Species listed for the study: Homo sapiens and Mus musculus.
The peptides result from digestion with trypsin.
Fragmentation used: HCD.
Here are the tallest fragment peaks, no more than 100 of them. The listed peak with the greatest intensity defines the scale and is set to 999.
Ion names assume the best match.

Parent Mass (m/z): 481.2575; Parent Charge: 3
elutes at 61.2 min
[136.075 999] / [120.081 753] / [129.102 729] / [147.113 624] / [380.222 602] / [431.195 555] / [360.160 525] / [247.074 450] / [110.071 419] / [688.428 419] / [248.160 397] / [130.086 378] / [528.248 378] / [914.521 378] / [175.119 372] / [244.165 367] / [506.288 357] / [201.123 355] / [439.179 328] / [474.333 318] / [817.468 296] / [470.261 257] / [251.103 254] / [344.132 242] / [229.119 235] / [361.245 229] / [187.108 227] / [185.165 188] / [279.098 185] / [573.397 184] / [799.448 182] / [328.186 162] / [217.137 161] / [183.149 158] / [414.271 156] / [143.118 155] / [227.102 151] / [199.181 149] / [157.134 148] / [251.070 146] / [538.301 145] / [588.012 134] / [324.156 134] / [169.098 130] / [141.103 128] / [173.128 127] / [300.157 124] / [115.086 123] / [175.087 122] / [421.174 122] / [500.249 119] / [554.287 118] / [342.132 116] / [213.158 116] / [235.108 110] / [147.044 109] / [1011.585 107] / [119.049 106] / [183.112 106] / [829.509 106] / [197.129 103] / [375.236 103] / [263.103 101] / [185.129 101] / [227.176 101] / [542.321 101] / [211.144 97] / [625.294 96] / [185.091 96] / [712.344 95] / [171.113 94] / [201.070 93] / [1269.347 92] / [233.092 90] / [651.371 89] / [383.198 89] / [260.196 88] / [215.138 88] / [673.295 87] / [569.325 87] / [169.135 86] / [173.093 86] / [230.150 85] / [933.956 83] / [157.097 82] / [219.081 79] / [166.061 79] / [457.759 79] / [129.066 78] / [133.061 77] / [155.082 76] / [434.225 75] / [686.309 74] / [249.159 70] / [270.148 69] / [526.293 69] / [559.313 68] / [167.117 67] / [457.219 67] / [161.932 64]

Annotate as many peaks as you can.
- y1-H2O, 129.102
- y1-NH3, 130.086
- y1, 147.113
- a2, 219.081
- y2-H2O, 230.150
- b2, 247.074
- y2, 248.160
- internal DLA, 300.157
- internal PPE, 324.156
- internal DVL, 328.186
- internal PED, 342.132
- b3, 360.160
- y3, 361.245
- b4, 431.195
- internal PPED, 439.179
- y8 2+, 457.759
- y4, 474.333
- y9 2+, 506.288
- b5, 528.248
- y5, 573.397
- b6, 625.294
- y6, 688.428
- y7-H2O, 799.448
- y7, 817.468
- y8, 914.521
- y9, 1011.585

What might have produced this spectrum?
MDLAPPEDVLLTK
Confidence: 0.99

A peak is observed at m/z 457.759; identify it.
The peak at m/z 457.759 is y8 2+: the last 8 residues (PEDVLLTK), charge 2+.

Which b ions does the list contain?
b2, b3, b4, b5 and b6.

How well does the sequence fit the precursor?
The error is -1.9 ppm relative to the theoretical m/z of 481.2584.

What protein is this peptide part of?
Microtubule-associated protein 4 (Map4, P27546, Mus musculus), residues 357 to 369.